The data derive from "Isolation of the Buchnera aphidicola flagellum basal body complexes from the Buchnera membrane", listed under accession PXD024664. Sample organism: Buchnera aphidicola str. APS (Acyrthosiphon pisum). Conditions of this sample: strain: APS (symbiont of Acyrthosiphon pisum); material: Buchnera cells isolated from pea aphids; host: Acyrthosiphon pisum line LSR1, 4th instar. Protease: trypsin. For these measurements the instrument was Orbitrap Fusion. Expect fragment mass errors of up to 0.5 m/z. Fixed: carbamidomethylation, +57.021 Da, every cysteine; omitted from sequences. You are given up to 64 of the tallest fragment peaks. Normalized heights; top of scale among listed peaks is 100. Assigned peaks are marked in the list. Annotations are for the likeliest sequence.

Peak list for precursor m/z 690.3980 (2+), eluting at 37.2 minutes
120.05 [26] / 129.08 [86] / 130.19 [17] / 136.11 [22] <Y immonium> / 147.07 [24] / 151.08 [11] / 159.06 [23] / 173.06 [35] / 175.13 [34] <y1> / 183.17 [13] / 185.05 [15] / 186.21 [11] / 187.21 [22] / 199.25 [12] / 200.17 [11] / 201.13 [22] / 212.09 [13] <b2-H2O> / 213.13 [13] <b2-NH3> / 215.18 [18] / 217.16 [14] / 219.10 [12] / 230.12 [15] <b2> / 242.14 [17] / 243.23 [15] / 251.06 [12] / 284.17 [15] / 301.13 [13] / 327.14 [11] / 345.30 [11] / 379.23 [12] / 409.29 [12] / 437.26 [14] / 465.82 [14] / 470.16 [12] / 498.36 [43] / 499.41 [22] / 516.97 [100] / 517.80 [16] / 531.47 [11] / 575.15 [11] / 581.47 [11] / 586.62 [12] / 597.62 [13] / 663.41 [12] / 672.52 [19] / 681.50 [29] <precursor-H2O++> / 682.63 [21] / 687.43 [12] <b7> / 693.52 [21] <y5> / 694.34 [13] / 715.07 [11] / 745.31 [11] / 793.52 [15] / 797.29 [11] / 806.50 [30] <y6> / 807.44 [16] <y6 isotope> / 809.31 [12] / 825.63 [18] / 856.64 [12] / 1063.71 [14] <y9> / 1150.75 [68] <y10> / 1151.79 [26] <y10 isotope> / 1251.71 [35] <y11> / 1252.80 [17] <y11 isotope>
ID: KTSSGLLYLLER, probability 99%
Modified residues: none | Molecular formula: C62H106N16O19 | Precursor mass error: -0.4 ppm | Explained intensity: 28% | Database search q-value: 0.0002 | From protein: FKBP-type peptidyl-prolyl cis-trans isomerase FkpA (fkpA, P57599) | Residues: 132-143 | Measured neutral mass: 1378.781 Da | Order taken from the database: S4-L6, Y8-E11